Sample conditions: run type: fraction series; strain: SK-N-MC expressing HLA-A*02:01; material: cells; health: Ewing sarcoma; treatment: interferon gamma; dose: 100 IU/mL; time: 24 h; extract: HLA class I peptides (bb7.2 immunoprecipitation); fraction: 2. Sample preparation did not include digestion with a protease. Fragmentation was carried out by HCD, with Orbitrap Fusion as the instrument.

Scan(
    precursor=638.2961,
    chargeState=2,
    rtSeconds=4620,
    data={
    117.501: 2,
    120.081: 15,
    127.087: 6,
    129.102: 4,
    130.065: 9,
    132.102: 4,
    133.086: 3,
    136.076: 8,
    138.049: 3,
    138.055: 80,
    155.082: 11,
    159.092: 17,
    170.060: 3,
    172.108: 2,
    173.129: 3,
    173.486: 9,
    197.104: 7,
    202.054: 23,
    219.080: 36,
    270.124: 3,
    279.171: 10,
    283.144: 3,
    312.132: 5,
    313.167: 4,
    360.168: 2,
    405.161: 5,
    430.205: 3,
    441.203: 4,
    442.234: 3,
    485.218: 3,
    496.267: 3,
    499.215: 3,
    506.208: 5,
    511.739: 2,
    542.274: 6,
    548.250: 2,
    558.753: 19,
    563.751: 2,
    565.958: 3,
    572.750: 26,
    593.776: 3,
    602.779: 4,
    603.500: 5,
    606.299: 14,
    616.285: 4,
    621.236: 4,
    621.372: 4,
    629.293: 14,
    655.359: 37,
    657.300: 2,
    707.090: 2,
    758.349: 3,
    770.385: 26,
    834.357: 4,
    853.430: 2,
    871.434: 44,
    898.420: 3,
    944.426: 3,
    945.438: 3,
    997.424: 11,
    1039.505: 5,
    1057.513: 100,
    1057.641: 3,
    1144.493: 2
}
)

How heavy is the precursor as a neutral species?
The neutral mass is 1274.578 Da, from (m/z − 1.00728) × 2.

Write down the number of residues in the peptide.
Peptide length = 10 residues.

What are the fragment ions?
imm. F (120.081), y1 (132.102), imm. Y (136.076), b2-CH4SO (155.082), imm. W (159.092), b2 (219.080), y2 (279.171), b3 (405.161), TDGR internal (430.205), y3 (442.234), b8 2+ (499.215), b4 (506.208), b9 2+ (572.750), y9-H2O 2+ (593.776), y9 2+ (602.779), parent-CH4SO 2+ (606.299), b5 (621.236), parent-H2O 2+ (629.293), y5 (655.359), y6 (770.385), b7 (834.357), y7-H2O (853.430), y7 (871.434), b8 (997.424), y8-H2O (1039.505), y8 (1057.513), b9 (1144.493)

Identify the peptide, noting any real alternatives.
AM(ox)WTDGRYFL
How sure: almost certain
Also possible: none

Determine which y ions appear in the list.
y1, y2, y3, y5, y6, y7, y8 and y9.

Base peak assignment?
m/z 1057.513 corresponds to y8, i.e. the last 8 residues (WTDGRYFL), charge 1+.

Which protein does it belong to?
Xaa-Pro aminopeptidase 1 (XPNPEP1, Q9NQW7), residues 71 to 80.